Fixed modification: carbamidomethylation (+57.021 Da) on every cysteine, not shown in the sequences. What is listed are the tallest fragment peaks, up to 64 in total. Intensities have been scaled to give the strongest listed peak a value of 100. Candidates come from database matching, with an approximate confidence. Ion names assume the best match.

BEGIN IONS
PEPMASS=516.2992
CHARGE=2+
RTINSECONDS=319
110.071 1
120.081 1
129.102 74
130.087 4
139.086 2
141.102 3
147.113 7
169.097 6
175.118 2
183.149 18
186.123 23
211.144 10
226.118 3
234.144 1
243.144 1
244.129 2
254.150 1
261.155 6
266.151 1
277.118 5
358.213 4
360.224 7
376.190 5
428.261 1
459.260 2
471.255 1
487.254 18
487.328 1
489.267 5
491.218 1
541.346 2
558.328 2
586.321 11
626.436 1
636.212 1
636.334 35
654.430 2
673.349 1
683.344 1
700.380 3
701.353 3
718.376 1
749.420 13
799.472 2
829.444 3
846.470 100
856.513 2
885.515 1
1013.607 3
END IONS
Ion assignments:
147.113	y1
261.155	y2
360.224	y3
489.267	y4
636.334	y5
749.420	y6
846.470	y7
186.123	b2
129.102	y1-H2O
130.087	y1-NH3
243.144	y2-H2O
244.129	y2-NH3
471.255	y4-H2O
829.444	y7-NH3
169.097	b2-NH3
266.151	b3-NH3
183.149	internal PI-CO
211.144	internal PI
277.118	internal FE
358.213	internal PIF
487.254	internal PIFE
586.321	internal PIFEV
120.081	imm(F)
Candidate peptides:
- GKPIFEVNK (confidence 99%)
Mods: none | Theoretical neutral mass: 1030.5811 Da | Precursor error: +2.6 ppm | Precursor neutral mass: 1030.584 Da

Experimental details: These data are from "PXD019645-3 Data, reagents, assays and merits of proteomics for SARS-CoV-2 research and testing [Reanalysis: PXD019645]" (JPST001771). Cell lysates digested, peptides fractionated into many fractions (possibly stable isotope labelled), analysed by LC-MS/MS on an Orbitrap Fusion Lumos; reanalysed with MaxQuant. Conditions of this sample: material: cells. enzyme=trypsin. The instrument in this experiment was Orbitrap Fusion Lumos.